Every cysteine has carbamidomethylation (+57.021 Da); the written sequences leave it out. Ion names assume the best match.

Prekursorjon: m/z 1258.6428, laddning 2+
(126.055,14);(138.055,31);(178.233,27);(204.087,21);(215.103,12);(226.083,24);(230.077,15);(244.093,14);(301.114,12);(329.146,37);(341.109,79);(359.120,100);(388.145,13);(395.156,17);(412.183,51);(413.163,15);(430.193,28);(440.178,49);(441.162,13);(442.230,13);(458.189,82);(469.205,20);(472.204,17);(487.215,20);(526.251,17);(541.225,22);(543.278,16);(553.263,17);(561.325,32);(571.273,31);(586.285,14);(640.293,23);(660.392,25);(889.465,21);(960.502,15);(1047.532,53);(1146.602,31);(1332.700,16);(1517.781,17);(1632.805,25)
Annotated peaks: 561.325: y5 | 660.392: y6 +V | 889.465: y8 +ND | 960.502: y9 +A | 1047.532: y10 +S | 1146.602: y11 +V | 1332.700: y13 +SV | 1517.781: y15 +GQ | 1632.805: y16 +N[Deamidated] | 244.093: b2 +EN | 359.120: b3 +D | 458.189: b4 +V | 571.273: b5 +I | 226.083: b2-H2O | 341.109: b3-H2O | 440.178: b4-H2O | 441.162: b4-NH3 | 553.263: b5-H2O | 430.193: a4 | 543.278: a5 | 215.103: int DV | 230.077: int ND | 301.114: int N[Deamidated]GQ | 329.146: int NDV | 388.145: int N[Deamidated]GQS | 442.230: int NDVI
Best candidate: ENDVIISIN[Deamidated]GQSVVSANDVSDVIK
Match confidence: very high, 98%
PTMs: deamidation on N9 | Elemental formula: C106H178N28O42 | Precursor error: +2.3 ppm | Matched intensity: 72% | Backbone bonds with an ion: 13 of 23 | Protein: Serine protease HTRA1 (HTRA1, Q92743) | Location: 430-453 | Organism: Homo sapiens | Stretches of unproven order: E1-N2, I6-I8, G10-Q11, S12-V13, N17-D18, S20-K24

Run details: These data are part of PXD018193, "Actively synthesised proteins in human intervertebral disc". Sample from Homo sapiens. Peptides were generated by digestion with trypsin. The measurements used Orbitrap Fusion Lumos as the mass spectrometer and HCD for fragmentation.